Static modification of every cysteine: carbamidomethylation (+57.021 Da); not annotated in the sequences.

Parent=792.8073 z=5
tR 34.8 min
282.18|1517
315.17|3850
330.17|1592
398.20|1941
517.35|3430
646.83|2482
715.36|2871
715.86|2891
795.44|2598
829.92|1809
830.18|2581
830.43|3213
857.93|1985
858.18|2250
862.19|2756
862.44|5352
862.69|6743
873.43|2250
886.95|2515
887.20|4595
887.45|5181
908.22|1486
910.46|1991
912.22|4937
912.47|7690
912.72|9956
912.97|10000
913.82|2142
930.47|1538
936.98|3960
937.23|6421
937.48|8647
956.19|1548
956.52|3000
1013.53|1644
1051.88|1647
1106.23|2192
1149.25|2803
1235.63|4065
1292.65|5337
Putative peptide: SQVTVEYDGDKPVRVDTVLISTQHGPEVDYDTIKR (probable, 90%)
Mass error: +2.2 ppm
Backbone bonds with an ion: 13 of 34
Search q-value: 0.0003
Protein match: S-adenosylmethionine synthase (metK, A3DHM4)
Protein positions: 178-212
Observed mass: 3959.000 Da
Marked peaks: 315.17 = b_3, 330.17 = internal TVE, 398.20 = b_4-H2O, 517.35 = y_4, 646.83 = y_11++, 715.36 = y_12++, 715.86 = y_12++ isotope, 795.44 = y_6, 873.43 = y_15++, 910.46 = y_7, 956.19 = y_25+++, 956.52 = y_25+++ isotope, 1013.53 = y_27+++, 1051.88 = y_28+++, 1106.23 = y_29+++, 1149.25 = y_30+++, 1235.63 = y_10, 1292.65 = y_11

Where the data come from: The sample: organism: SEM1b microbial consortium (Ruminiclostridium thermocellum, Coprothermobacter proteolyticus, Methanothermobacter thermautotrophicus and others); material: cells from culture; medium: spruce cellulose medium; time: 23 h. Proteolysis: trypsin. How were the spectra acquired? On Q Exactive, using HCD.